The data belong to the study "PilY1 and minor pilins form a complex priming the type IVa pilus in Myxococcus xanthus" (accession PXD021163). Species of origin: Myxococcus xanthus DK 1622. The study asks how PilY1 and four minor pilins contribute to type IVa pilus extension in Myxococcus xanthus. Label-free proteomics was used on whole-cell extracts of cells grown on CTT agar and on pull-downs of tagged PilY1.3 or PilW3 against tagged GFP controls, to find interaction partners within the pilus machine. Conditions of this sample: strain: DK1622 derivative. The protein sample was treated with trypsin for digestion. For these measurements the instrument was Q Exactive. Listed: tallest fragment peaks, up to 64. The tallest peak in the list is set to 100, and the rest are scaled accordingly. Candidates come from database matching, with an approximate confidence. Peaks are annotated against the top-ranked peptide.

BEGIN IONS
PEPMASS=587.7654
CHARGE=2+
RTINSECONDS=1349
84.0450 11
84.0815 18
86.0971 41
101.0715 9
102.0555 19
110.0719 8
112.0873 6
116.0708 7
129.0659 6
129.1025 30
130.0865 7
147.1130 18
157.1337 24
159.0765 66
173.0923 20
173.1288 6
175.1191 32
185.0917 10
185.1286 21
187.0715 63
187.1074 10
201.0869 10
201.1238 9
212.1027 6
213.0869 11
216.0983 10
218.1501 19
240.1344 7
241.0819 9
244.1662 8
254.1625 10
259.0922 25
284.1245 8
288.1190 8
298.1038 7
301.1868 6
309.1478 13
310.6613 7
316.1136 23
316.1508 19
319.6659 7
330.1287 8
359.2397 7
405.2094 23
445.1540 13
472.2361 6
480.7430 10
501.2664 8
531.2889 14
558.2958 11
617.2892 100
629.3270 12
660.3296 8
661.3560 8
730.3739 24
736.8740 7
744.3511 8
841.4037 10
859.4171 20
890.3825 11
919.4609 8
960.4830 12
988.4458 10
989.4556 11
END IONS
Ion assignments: y1 175.1191, y3 405.2094, y5 617.2892, y5²⁺ 309.1478, y6 730.3739, y7 859.4171, b2 187.0715, b3 316.1136, b4 445.1540, y7-H2O 841.4037, b3-H2O 298.1038, a2 159.0765, a3 288.1190, AE-CO internal 173.0923, PD-CO internal 185.0917, AE internal 201.0869, PD internal 213.0869, EE-H2O internal 241.0819, EE internal 259.0922, AEE internal 330.1287, imm(E-H2O) 84.0450, imm(L/I) 86.0971, imm(E) 102.0555, imm(R-NH3) 112.0873
Suggested sequence: DAEELPDTER - 99%
Modifications: none
Theoretical neutral mass: 1173.5150 Da
Precursor error: +1.1 ppm
Matched intensity: 57%
Backbone bonds with an ion: 6 of 9
Organism: Myxococcus xanthus
Order not fixed by the main ion series: D1-A2, P6-D7, T8-E9
Probably co-isolated: DATPRPPPSPDAGPGEAK, charge 3, m/z 587.29; its peaks: y1 147.1130, y2 218.1501, y5 501.2664, y7 629.3270, y8 744.3511, b9 919.4609